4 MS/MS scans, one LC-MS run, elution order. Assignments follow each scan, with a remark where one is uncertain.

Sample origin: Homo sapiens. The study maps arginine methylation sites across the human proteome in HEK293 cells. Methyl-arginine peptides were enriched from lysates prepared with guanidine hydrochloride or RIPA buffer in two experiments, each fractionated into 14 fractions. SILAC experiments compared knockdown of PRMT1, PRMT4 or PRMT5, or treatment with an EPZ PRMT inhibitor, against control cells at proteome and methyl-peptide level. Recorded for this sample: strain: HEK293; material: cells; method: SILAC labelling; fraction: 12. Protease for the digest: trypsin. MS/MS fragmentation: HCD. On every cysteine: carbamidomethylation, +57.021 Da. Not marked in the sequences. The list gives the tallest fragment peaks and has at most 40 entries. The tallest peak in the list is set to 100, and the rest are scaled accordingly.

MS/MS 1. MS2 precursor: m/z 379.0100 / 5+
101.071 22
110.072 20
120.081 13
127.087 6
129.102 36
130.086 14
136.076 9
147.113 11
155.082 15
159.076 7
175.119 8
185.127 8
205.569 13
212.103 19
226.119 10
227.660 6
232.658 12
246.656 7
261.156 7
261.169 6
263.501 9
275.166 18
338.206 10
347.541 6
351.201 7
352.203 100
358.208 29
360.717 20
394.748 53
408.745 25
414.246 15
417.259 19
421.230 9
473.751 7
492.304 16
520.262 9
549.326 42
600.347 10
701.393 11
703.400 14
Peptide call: VRVHGPGIQ[Deamidated]SGTTNKPNK
P(correct): 0.75
Lower-ranked matches: VRVHGPGIQSGTTNKPNK via the M+1 peak (0.25)
The 1 Da shift has two readings: isotope or deamidation.
Neutral mass: 1890.014 Da
Peak labels (first sequence):
mz,ion
147.113,y1
261.156,y2
358.208,y3
600.347,y5
701.393,y6
351.201,y6++
473.751,y9++
492.304,b4
246.656,b4++
549.326,b5
275.166,b5++
703.400,b7
352.203,b7++
408.745,b8++
129.102,y1-H2O
130.086,y1-NH3
421.230,y8-H2O++
120.081,b2-NH3++
127.087,internal-GP-CO
155.082,internal-GP
159.076,internal-GT
212.103,internal-PN
110.072,Imm-H

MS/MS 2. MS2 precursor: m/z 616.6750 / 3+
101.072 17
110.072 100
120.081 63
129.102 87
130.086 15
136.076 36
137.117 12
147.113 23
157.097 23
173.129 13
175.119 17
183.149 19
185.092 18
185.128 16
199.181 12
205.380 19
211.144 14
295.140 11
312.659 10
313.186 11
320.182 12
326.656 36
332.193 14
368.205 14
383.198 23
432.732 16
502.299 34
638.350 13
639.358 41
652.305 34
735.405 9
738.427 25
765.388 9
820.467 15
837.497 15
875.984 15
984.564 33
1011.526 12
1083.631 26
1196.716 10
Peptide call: PSQTTHIVFVVHGIGQK
P(correct): 0.99
Formula: C84H134N24O23; Neutral mass: 1847.003 Da
Peak labels:
mz,ion
147.113,y1
332.193,y3
502.299,y5
639.358,y6
320.182,y6++
738.427,y7
837.497,y8
984.564,y9
1083.631,y10
1196.716,y11
875.984,y16++
185.092,b2
652.305,b6
326.656,b6++
765.388,b7
383.198,b7++
432.732,b8++
1011.526,b9
129.102,y1-H2O
130.086,y1-NH3
820.467,y8-NH3
295.140,b3-H2O
157.097,a2
101.072,Imm-Q
110.072,Imm-H
120.081,Imm-F

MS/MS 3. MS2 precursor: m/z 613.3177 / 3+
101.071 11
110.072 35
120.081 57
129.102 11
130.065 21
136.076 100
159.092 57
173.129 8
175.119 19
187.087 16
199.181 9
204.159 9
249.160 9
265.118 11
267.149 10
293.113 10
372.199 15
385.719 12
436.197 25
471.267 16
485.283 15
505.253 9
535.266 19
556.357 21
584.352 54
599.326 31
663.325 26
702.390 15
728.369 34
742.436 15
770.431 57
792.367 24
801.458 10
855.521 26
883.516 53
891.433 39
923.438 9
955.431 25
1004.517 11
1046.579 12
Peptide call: SRIQVWLYEQVNM[Oxidation]R
P(correct): 0.99
Formula: C81H128N24O23S; Neutral mass: 1836.931 Da
Peak labels:
mz,ion
175.119,y1
436.197,y3
535.266,y4
663.325,y5
792.367,y6
955.431,y7
485.283,b4
584.352,b5
770.431,b6
385.719,b6++
883.516,b7
1046.579,b8
372.199,y3-CH4SO
471.267,y4-CH4SO
599.326,y5-CH4SO
728.369,y6-CH4SO
891.433,y7-CH4SO
1004.517,y8-CH4SO
556.357,a5
742.436,a6
855.521,a7
265.118,internal-YE-CO
293.113,internal-YE
101.071,Imm-Q
136.076,Imm-Y
159.092,Imm-W

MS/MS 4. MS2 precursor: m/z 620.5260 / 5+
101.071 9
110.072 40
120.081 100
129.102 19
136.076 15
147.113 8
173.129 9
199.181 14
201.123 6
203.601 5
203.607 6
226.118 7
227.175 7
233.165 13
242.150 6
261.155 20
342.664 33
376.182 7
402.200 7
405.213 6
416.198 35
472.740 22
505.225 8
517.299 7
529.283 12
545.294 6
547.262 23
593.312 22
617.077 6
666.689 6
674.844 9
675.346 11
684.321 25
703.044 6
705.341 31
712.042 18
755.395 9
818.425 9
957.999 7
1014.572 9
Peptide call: RNFEHFLLQYLQPRPGHFISIEDNK
P(correct): 0.99
Formula: C143H212N40O38; Neutral mass: 3097.594 Da
Peak labels:
mz,ion
147.113,y1
261.155,y2
376.182,y3
505.225,y4
705.341,y6
818.425,y7
755.395,y13++
547.262,b4
684.321,b5
342.664,b5++
416.198,b6++
472.740,b7++
529.283,b8++
593.312,b9++
674.844,b10++
712.042,b17+++
129.102,y1-H2O
173.129,internal-IS-CO
199.181,internal-LL-CO
201.123,internal-IS
226.118,internal-QP
227.175,internal-LL
242.150,internal-LQ
405.213,internal-LQY
545.294,internal-PRPGH
101.071,Imm-Q
110.072,Imm-H
120.081,Imm-F
136.076,Imm-Y
675.346,b10++ 13C